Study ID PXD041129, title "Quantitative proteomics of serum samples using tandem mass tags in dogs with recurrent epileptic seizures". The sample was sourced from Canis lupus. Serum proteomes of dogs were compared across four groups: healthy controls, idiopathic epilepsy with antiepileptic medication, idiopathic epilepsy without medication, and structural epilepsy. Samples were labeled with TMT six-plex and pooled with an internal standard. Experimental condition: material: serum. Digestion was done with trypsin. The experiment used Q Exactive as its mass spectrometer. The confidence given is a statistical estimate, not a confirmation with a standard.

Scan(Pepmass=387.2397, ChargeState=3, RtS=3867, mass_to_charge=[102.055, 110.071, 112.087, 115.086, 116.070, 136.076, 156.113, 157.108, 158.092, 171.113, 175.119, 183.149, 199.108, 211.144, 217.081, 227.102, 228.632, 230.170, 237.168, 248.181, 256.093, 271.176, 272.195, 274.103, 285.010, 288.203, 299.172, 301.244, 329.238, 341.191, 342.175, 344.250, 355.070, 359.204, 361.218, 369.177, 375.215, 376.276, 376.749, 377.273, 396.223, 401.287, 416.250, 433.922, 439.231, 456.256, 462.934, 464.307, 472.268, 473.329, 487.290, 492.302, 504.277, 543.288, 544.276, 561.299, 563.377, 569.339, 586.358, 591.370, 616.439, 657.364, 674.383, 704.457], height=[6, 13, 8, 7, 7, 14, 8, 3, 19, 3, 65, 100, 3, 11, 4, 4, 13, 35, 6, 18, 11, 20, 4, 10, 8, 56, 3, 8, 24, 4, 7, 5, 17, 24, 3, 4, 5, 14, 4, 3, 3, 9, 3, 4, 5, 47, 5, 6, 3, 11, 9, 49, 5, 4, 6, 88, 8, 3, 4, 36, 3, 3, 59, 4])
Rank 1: (tmt)-VYVLPPSR, high, 99%
Elemental formula: C52[13C]4H91N12[15N]O13
Calculated monoisotopic mass: 1158.6964 Da
Error: +0.8 ppm
Measured neutral mass: 1158.697 Da
Stretches of unproven order: P6-S7
Peaks accounted for: y1+ +R at 175.119, y3+ +PS at 359.204, y4+ +P at 456.256, y4++ at 228.632, y5+ +L at 569.339, b1+ +(tmt)-V at 329.238, b2+ +Y at 492.302, b3+ +V at 591.370, b4+ +L at 704.457, y1-H2O+ at 157.108, y1-NH3+ at 158.092, y3-H2O+ at 341.191, y3-NH3+ at 342.175, y4-NH3+ at 439.231, a1+ at 301.244, a2+ at 464.307, a3+ at 563.377, immonium R-NH3 at 112.087, immonium Y at 136.076, intact tag at 230.170